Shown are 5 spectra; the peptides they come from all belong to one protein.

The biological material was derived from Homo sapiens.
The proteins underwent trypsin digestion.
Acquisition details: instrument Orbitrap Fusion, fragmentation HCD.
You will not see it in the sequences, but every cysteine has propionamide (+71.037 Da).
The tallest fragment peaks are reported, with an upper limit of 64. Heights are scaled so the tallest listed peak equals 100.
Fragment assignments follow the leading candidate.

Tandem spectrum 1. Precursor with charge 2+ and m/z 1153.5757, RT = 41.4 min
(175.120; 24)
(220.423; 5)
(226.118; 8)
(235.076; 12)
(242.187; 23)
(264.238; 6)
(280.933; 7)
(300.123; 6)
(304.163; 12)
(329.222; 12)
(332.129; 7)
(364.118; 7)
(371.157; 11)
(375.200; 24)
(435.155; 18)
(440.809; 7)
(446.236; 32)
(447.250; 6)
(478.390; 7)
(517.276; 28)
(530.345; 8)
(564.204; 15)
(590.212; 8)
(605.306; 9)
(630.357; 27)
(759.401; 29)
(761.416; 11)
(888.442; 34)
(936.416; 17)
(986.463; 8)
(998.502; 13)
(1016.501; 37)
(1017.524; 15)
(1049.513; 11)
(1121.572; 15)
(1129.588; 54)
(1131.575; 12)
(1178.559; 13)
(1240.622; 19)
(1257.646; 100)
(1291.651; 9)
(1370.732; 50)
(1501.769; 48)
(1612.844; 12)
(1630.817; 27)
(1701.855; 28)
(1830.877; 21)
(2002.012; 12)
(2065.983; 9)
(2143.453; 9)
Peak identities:
175.120  y1
304.163  y2
375.200  y3
446.236  y4
517.276  y5
630.357  y6
759.401  y7
888.442  y8
1016.501  y9
1129.588  y10
1257.646  y11
1370.732  y12
1501.769  y13
1630.817  y14
1701.855  y15
1830.877  y16
242.187  b2
329.222  b3
605.306  b5
936.416  b8
1049.513  b9
998.502  y9-H2O
1240.622  y11-NH3
1121.572  precursor-CH4SO^2+
235.076  int. SM(+15.99)
332.129  int. AEM
364.118  int. SM(+15.99)E
435.155  int. SM(+15.99)EA
Possible identities:
#1 LKSM(+15.99)EAEMIQLQEELAAAER, almost certain

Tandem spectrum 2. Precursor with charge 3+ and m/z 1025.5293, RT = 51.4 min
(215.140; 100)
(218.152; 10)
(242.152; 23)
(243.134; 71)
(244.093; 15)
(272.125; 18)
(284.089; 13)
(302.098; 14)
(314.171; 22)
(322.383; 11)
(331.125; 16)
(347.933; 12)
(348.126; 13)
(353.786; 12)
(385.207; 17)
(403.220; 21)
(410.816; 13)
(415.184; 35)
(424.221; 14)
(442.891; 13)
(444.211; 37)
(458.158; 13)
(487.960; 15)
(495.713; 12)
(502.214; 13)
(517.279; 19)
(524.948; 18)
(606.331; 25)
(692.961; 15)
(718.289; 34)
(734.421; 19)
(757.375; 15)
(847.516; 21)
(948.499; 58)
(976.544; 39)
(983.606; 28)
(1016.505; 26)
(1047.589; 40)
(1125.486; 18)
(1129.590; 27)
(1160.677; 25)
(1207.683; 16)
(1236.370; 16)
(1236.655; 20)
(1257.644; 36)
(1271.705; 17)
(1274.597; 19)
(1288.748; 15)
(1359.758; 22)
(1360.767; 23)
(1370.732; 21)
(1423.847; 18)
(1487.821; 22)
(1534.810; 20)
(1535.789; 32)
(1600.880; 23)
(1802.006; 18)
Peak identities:
218.152  y2
606.331  y5
734.421  y6
847.516  y7
976.544  y8
1047.589  y9
1160.677  y10
1288.748  y11
1359.758  y12
1487.821  y13
1600.880  y14
1236.655  y22^2+
243.134  b2
415.184  b4
502.214  b5
718.289  b7
1274.597  b12
1271.705  y11-NH3
215.140  a2
242.152  int. QI
244.093  int. DQ
284.089  int. EGD-H2O
302.098  int. EGD
314.171  int. IAE
331.125  int. SDQ
444.211  int. LSDQ
517.279  int. LKM(+15.99)Q
1360.767  y12 M+1
Possible identities:
#1 LEGDSTDLSDQIAELQAQIAELKM(+15.99)QLAK, almost certain

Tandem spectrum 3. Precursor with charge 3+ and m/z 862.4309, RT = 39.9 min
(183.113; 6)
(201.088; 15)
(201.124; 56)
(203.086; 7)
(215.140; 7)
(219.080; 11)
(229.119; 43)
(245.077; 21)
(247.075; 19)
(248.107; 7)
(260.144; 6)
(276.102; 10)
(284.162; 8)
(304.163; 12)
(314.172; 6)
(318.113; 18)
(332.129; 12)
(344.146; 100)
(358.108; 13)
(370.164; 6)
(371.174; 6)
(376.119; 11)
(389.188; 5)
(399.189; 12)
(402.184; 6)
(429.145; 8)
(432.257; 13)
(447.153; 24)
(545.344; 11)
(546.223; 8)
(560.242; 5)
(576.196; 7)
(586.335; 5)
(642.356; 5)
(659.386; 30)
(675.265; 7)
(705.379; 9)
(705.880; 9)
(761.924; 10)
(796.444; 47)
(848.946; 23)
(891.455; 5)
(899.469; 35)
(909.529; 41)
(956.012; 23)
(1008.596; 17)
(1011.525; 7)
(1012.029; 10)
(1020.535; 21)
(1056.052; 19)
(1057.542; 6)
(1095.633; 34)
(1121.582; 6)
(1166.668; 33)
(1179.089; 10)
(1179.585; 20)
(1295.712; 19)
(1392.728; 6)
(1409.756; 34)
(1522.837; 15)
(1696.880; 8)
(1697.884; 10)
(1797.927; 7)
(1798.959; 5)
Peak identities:
304.163  y2
432.257  y3
545.344  y4
659.386  y5
796.444  y6
909.529  y7
1008.596  y8
1095.633  y9
1166.668  y10
1295.712  y11
1409.756  y12
705.379  y12^2+
1522.837  y13
761.924  y13^2+
1696.880  y14
848.946  y14^2+
1797.927  y15
899.469  y15^2+
956.012  y16^2+
1020.535  y17^2+
1056.052  y18^2+
1121.582  y19^2+
1179.089  y20^2+
229.119  b2
344.146  b3
546.223  b5
675.265  b6
642.356  y5-NH3
1392.728  y12-NH3
1011.525  y17-H2O^2+
1012.029  y17-NH3^2+
201.124  a2
201.088  int. AE
203.086  int. MA
215.140  int. LT
219.080  int. DM-CO
245.077  int. ED
247.075  int. DM
248.107  int. TC-CO
276.102  int. TC
314.172  int. AEL
318.113  int. DMA
332.129  int. MAE
358.108  int. EDM-H2O
371.174  int. LTC-H2O
376.119  int. EDM
389.188  int. LTC
402.184  int. CLN
447.153  int. EDMA
705.880  y12^2+ M+1
1179.585  y20^2+ M+1
1697.884  y14 M+1
Possible identities:
#1 VEDMAELTCLNEASVLHNLKER, almost certain

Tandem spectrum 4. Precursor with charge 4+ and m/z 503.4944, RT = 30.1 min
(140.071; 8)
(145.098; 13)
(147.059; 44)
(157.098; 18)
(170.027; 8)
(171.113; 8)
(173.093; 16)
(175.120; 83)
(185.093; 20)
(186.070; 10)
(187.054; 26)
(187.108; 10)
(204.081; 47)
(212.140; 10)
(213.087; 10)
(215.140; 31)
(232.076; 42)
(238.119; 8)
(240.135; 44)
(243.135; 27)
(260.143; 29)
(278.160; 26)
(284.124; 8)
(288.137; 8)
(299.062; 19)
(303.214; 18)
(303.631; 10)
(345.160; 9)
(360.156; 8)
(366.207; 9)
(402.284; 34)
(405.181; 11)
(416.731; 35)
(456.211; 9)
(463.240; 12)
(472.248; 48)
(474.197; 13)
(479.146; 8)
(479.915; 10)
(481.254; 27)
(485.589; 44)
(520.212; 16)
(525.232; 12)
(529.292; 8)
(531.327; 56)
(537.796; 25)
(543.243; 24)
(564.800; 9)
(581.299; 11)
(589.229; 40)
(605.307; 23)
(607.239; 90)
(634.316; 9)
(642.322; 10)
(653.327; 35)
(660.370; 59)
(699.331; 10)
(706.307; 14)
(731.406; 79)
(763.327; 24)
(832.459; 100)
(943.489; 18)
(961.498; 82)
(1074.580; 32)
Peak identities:
175.120  y1
303.214  y2
402.284  y3
531.327  y4
660.370  y5
731.406  y6
366.207  y6^2+
832.459  y7
416.731  y7^2+
278.160  y7^3+
961.498  y8
481.254  y8^2+
1074.580  y9
537.796  y9^2+
653.327  y11^2+
405.181  b3
520.212  b4
607.239  b5
706.307  b6
763.327  b7
943.489  y8-H2O
472.248  y8-H2O^2+
212.140  b2-CH4SO
456.211  b4-CH4SO
543.243  b5-CH4SO
589.229  b5-H2O
699.331  b7-CH4SO
145.098  int. TA-CO
157.098  int. VG
173.093  int. TA
187.108  int. SV
204.081  int. GC-CO
215.140  int. LE-CO
232.076  int. GC
243.135  int. LE
260.143  int. CL-CO
288.137  int. CL
345.160  int. GCL
479.146  int. M(+15.99)EDS
Possible identities:
#1 KM(+15.99)EDSVGCLETAEEVKR, almost certain

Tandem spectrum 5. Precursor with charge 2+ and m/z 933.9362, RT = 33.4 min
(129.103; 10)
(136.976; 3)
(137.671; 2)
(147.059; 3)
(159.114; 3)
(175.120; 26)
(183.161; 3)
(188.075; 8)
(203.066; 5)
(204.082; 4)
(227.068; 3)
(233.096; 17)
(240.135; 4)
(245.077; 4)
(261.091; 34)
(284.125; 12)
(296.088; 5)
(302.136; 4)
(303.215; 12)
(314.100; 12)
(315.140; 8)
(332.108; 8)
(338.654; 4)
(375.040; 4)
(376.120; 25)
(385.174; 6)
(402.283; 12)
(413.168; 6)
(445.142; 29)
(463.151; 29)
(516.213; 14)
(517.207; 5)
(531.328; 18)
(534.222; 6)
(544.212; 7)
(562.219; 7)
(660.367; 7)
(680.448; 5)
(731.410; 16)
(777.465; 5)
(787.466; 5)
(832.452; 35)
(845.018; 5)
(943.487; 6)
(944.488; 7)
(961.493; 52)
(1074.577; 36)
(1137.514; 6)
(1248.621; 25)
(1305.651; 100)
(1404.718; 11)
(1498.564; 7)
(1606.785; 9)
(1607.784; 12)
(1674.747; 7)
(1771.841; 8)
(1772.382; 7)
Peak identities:
175.120  y1
303.215  y2
402.283  y3
531.328  y4
660.367  y5
731.410  y6
832.452  y7
961.493  y8
1074.577  y9
1248.621  y10
1305.651  y11
1404.718  y12
1606.785  y14
261.091  b2
376.120  b3
463.151  b4
562.219  b5
943.487  y8-H2O
445.142  b4-H2O
544.212  b5-H2O
1674.747  b15-H2O
233.096  a2
534.222  a5
203.066  int. DS
227.068  int. ED-H2O
245.077  int. ED
284.125  int. DSV-H2O
302.136  int. DSV
314.100  int. EDS-H2O
332.108  int. EDS
944.488  y8-H2O M+1
1607.784  y14 M+1
Possible identities:
#1 MEDSVGCLETAEEVKR, almost certain

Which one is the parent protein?
Myosin-9 (MYH9, P35579).